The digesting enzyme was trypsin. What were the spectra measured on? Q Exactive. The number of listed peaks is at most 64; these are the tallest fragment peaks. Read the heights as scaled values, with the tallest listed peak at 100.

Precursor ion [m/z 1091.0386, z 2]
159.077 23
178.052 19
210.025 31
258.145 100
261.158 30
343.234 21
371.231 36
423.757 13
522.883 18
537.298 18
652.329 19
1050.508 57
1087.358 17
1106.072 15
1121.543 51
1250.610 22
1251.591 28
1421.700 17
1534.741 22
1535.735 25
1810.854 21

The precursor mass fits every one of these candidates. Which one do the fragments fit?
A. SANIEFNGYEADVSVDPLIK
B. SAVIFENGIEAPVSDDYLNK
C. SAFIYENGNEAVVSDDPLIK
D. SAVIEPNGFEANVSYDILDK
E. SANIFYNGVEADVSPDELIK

B fits best. In terms of matched b and y ions, the counts are 1 for A, 11 for B, 1 for C, 4 for D and 1 for E.

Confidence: very strong, 99%
Assignments: 159.077 b2, 258.145 b3, 261.158 y2, 343.234 a4, 371.231 b4, 537.298 y4, 652.329 y5, 1050.508 y9, 1121.543 y10, 1250.610 y11, 1534.741 y14, 1535.735 y14 13C, 1810.854 y16